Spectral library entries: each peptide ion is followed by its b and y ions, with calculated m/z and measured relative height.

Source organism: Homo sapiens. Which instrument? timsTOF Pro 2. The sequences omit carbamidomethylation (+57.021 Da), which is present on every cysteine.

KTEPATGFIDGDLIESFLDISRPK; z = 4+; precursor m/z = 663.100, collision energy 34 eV
685.352	100 b7+
832.420	99 b8+
487.299	76 y4+
715.410	75 y6+
828.494	72 y7+
909.486	63 y16++
600.383	61 y5+
852.944	57 y15++
596.322	56 y10++
766.920	55 y13++
652.864	52 y11++
795.430	52 y14++
527.282	51 b5+
400.267	49 y3+
359.193	47 b3+
983.020	45 y17++
1062.594	41 y9+
628.330	40 b6+
244.166	34 y2+
456.245	33 b4+
488.285	33 y8++
709.406	32 y12++
1011.531	32 y18++
1060.531	31 b10+
1304.721	30 y11+
1191.637	29 y10+
1232.579	28 b12+
945.504	21 b9+
975.562	21 y8+
115.579	5 b2++

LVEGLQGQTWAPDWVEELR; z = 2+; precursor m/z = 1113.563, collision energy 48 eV
1043.516	100 y8+
1114.553	59 y9+
1183.611	45 b11+
640.366	36 b6+
1401.680	33 y11+
546.288	33 y4+
1112.573	23 b10+
645.357	23 y5+
697.388	22 b7+
831.436	22 y6+
399.224	21 b4+
1300.632	21 y10+
946.463	20 y7+
926.494	19 b9+
512.308	16 b5+
417.246	15 y3+
342.202	13 b3+
825.446	13 b8+
1586.760	12 y13+
1529.738	11 y12+

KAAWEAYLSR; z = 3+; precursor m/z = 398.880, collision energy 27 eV
538.298	100 y4+
586.298	59 b5+
738.378	58 y6+
262.151	56 y2+
457.256	49 b4+
609.336	39 y5+
657.336	37 b6+
820.399	35 b7+
375.235	34 y3+

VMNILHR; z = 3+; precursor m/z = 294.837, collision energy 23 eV
652.389	100 y5+
425.262	47 y3+
345.159	43 b3+
392.218	31 y6++
538.346	25 y4+
312.178	16 y2+

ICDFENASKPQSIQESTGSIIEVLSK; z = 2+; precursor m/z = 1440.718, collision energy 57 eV
850.340	100 b7+
779.303	49 b6+
1290.578	49 b11+
575.340	48 y5+
1065.467	43 b9+
945.562	15 y9+